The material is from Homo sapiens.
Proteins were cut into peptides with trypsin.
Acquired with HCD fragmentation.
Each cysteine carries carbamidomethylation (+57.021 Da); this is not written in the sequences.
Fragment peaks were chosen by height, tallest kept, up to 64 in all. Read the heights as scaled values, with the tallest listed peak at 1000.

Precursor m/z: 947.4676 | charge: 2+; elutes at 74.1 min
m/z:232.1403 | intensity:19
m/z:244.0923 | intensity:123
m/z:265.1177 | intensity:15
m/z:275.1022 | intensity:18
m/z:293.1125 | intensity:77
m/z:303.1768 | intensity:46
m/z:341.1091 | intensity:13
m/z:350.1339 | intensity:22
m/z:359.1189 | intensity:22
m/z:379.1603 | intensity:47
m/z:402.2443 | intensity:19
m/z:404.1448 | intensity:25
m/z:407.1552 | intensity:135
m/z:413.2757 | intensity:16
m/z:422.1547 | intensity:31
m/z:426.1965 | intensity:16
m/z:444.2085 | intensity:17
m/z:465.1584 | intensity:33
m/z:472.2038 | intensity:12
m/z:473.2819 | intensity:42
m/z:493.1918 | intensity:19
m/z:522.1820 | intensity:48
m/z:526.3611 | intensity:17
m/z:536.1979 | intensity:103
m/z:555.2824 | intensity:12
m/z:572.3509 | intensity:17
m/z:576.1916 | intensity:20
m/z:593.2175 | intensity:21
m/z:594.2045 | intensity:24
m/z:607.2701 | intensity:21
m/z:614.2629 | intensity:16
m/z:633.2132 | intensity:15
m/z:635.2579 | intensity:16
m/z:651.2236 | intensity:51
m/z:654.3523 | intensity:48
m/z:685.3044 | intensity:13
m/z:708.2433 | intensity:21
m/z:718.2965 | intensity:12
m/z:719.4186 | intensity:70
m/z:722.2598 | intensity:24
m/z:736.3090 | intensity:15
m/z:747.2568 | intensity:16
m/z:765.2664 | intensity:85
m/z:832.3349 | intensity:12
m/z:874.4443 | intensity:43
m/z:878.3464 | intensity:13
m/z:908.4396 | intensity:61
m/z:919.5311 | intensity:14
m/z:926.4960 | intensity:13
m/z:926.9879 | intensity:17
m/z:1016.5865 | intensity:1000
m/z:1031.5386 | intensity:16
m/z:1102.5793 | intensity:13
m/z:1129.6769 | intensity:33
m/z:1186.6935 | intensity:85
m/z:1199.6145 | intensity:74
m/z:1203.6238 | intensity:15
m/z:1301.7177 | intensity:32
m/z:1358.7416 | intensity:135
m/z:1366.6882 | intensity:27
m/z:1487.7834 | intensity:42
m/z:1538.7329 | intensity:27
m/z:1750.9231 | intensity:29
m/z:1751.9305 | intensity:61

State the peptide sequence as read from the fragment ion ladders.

Precursor at m/z 947.4676 and 2+, hence neutral mass 1892.921 Da.

Reading the y ions from the C-terminus, with water plus a proton (19.018) as the start:
y2 232.1403: +213.1225 = a gap that may be G + R, or N + V (this step gives no order)
y3 303.1768: +71.0365 = A
y4 402.2443: +99.0675 = V
y5 473.2819: +71.0376 = A
y6 572.3509: +99.0690 = V
y7 719.4186: +147.0677 = F
y9 919.5311: +200.1125 = a gap that may be L/I + S, or T + V (this step gives no order)
y10 1016.5865: +97.0554 = P
y11 1129.6769: +113.0904 = L/I
y12 1186.6935: +57.0166 = G
y13 1301.7177: +115.0242 = D
y14 1358.7416: +57.0239 = G
y15 1487.7834: +129.0418 = E
Intact peptide (MH+) less the final y ion: 406.14 = an open gap

b series read N-terminus first; origin at a proton (1.007):
b2 244.0923: +243.0850 = a gap that may be D + Q, or E + N, or G + W (this step gives no order)
b3 407.1552: +163.0629 = Y
b4 536.1979: +129.0427 = E
b5 593.2175: +57.0196 = G
b6 708.2433: +115.0258 = D
b7 765.2664: +57.0231 = G
b8 878.3464: +113.0800 = L/I

These singly charged ions give only part of the sequence: [243.0850 Da]YEGDGLP[200.1125 Da]FVAVA[213.1225 Da]. Each L may be isoleucine.

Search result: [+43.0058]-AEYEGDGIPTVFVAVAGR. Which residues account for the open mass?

[+43.0058]-AE weighs 243.086, for the gap of 243.0850.
TV weighs 200.116, for the gap of 200.1125.
GR weighs 213.123, for the gap of 213.1225.
The peptide's calculated mass is 1892.927 Da.

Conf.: 99%
Fragment annotation: 232.1403 = y2 | 303.1768 = y3 | 402.2443 = y4 | 473.2819 = y5 | 572.3509 = y6 | 719.4186 = y7 | 919.5311 = y9 | 1016.5865 = y10 | 1129.6769 = y11 | 1186.6935 = y12 | 1301.7177 = y13 | 1358.7416 = y14 | 1487.7834 = y15 | 244.0923 = b2 | 407.1552 = b3 | 536.1979 = b4 | 593.2175 = b5 | 708.2433 = b6 | 765.2664 = b7 | 878.3464 = b8 | 747.2568 = b7-H2O | 379.1603 = a3 | 265.1177 = internal-EY-CO | 275.1022 = internal-EY-H2O | 293.1125 = internal-EY | 350.1339 = internal-YEG | 359.1189 = internal-EGDG | 404.1448 = internal-EYE-H2O | 422.1547 = internal-EYE | 465.1584 = internal-YEGD